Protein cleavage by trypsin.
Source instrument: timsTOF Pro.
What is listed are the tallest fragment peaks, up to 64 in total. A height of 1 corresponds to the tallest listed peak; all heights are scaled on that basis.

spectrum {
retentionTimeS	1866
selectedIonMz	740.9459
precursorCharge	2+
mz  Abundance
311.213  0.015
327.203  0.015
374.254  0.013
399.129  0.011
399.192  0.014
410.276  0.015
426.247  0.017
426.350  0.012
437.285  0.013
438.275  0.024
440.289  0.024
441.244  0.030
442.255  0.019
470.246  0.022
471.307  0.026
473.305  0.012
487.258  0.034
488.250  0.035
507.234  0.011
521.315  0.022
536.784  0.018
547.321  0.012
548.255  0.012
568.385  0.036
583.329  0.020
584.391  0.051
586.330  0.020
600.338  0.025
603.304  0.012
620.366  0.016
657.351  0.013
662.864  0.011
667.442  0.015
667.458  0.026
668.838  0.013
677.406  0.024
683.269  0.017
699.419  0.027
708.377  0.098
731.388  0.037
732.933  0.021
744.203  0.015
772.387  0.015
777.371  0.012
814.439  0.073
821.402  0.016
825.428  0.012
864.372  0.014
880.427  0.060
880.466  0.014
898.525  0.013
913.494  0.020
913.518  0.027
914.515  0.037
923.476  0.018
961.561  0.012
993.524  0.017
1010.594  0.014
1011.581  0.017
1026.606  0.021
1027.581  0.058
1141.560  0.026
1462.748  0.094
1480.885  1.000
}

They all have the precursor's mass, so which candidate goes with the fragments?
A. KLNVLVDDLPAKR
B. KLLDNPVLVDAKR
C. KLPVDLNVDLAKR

Final answer: A, KLNVLVDDLPAKR. Matched b and y fragment ions: 11 for A, 3 for B and 2 for C.

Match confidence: almost certain
Ion assignments: {"374.254": "y3", "437.285": "b4-H2O", "438.275": "b4-NH3", "471.307": "y4", "568.385": "b5", "584.391": "y5", "620.366": "y11++", "667.458": "b6", "699.419": "y6", "814.439": "y7", "913.518": "y8", "1010.594": "b9", "1026.606": "y9", "1480.885": "parent"}